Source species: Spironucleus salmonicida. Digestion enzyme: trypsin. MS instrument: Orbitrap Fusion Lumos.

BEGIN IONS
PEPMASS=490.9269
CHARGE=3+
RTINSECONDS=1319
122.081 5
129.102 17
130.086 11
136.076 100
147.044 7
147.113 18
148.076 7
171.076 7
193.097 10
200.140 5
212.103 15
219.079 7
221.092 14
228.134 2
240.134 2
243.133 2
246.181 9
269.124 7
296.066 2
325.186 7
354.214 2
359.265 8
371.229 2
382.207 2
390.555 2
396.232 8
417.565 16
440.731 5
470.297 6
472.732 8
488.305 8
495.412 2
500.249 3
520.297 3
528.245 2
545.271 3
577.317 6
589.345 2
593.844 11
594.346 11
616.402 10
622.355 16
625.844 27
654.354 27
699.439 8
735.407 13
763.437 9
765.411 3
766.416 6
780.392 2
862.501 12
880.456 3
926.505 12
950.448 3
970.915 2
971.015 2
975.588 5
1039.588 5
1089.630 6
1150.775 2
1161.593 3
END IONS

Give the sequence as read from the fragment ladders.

Precursor neutral mass is 1469.759 Da (m/z 490.9269, charge state 3+).

The y ladder begins at 19.018 (water plus a proton) and is read from the C-terminus:
y1 147.113: +128.095 = K
y2 246.181: +99.068 = V
y3 359.265: +113.084 = L/I
y4 488.305: +129.040 = E
y5 616.402: +128.097 = K
y6 763.437: +147.035 = M(+15.99)
y7 926.505: +163.068 = Y
y8 1039.588: +113.083 = L/I
How far from the last y ion to MH+? 431.18 = residues left unassigned

b ions, from the N-terminus, starting at a proton (1.007):
b2 221.092: +220.085 = possibly G + Y (order not shown)
b 545.271: +324.179 = residues left unassigned

b 221.092 plus y 1039.588 differs from the neutral mass plus two protons by 211.09 = possibly N + P (order not shown)

So far the sequence reads <gap 220.085><gap 211.09>LYM[+15.9949]KELVK, with masses in place of the unread parts. L = Leu or Ile.

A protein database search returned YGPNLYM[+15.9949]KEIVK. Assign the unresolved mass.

YG weighs 220.085, for the gap of 220.085.
PN weighs 211.096, for the gap of 211.09.
Its calculated mass is 1469.759 Da, and the precursor gives 1469.759.

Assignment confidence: high, 99%
Annotated peaks: 129.102 (y1-H2O), 130.086 (y1-NH3), 136.076 (immonium Y), 147.113 (y1), 193.097 (a2), 200.140 (internal NL-CO), 212.103 (internal PN), 221.092 (b2), 228.134 (internal NL), 243.133 (internal EI), 246.181 (y2), 269.124 (internal GPN), 325.186 (internal PNL), 359.265 (y3), 371.229 (internal KEI), 382.207 (internal GPNL), 417.565 (y10(3+)), 470.297 (y4-H2O), 488.305 (y4), 520.297 (y8(2+)), 528.245 (b5-NH3), 545.271 (b5), 577.317 (y9(2+)), 593.844 (y10-CH4SO(2+)), 594.346 (y10-CH4SO(2+) iso1), 616.402 (y5), 622.355 (y11-CH4SO(2+)), 625.844 (y10(2+)), 654.354 (y11(2+)), 699.439 (y6-CH4SO), 763.437 (y6), 862.501 (y7-CH4SO), 926.505 (y7), 975.588 (y8-CH4SO), 1039.588 (y8), 1089.630 (y9-CH4SO), 1161.593 (b10-CH4SO)